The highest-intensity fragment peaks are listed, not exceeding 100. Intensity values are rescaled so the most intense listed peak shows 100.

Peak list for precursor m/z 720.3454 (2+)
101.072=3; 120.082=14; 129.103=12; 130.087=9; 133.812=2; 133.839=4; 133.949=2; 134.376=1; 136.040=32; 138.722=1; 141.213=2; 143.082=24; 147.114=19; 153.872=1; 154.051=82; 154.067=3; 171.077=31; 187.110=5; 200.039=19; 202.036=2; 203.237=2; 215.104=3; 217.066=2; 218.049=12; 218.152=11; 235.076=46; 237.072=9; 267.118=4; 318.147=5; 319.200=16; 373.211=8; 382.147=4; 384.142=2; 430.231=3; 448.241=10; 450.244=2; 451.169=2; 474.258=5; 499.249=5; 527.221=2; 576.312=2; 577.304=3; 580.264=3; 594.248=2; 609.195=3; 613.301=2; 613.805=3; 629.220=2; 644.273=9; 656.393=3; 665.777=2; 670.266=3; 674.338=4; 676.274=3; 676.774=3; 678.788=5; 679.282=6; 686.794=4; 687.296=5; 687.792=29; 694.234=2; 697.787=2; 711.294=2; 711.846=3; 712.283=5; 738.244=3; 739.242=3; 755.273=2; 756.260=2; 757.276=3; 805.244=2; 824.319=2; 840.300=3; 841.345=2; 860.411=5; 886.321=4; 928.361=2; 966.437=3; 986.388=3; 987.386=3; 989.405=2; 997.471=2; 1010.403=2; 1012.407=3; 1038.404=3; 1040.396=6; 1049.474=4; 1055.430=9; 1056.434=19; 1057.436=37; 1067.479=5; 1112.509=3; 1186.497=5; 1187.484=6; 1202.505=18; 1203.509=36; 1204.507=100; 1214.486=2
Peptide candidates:
  DVIDHWAETPEK [90%]
Molecular formula: C64H94N16O22 | Bonds covered: 8 of 11 | Protein: AMP-dependent synthetase/ligase (DEACI_2845, A0A8S0WGT2) | Precursor neutral mass: 1438.676 Da
Fragment ions: 129.103 [y1-H2O]; 130.087 [y1-NH3]; 147.114 [y1]; 187.110 [a2]; 215.104 [b2]; 373.211 [y3]; 474.258 [y4]; 499.249 [y8++]; 613.301 [y10++]; 674.338 [y6]; 860.411 [y7]; 966.437 [b8]; 997.471 [y8]; 1049.474 [b9-H2O]; 1067.479 [b9]; 1112.509 [y9]

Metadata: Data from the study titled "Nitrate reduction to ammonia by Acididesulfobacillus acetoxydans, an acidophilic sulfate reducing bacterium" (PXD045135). The sample originates from Acididesulfobacillus acetoxydans. The sample: strain: DSM 29876; material: cells; medium: anoxic basal medium with glycerol and yeast extract; time: mid-exponential phase; treatment: nitrate as electron acceptor (20 mM nitrate). Digestion of the proteins employed trypsin. Instrument used: Orbitrap Exploris 480. Fragmentation used: HCD.